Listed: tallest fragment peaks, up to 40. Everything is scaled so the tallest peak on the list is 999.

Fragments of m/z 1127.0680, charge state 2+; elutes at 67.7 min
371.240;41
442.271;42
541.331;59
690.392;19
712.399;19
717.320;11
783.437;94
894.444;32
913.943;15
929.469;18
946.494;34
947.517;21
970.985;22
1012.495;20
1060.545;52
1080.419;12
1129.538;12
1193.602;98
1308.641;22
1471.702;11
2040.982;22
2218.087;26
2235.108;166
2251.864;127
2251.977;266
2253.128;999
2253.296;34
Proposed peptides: {"VITNIGNAYNPTTGM[Oxidation]FTAPVR": 0.99}
Mods: oxidation on M15 | Chemical formula: C99H157N27O31S | Precursor error: -2.0 ppm | Intensity explained: 68% | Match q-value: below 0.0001 | Neutral mass: 2252.121 Da
Labelled peaks: 371.240 -> y3, 442.271 -> y4, 690.392 -> y6, 894.444 -> y8, 1193.602 -> y11, 2040.982 -> y19, 541.331 -> b5, 712.399 -> b7, 783.437 -> b8, 946.494 -> b9, 1060.545 -> b10, 1012.495 -> y19-NH3++, 929.469 -> b9-NH3, 2253.128 -> prec

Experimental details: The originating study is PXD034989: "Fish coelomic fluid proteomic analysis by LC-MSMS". Enzyme used for proteolysis: trypsin. For these measurements the instrument was timsTOF Pro.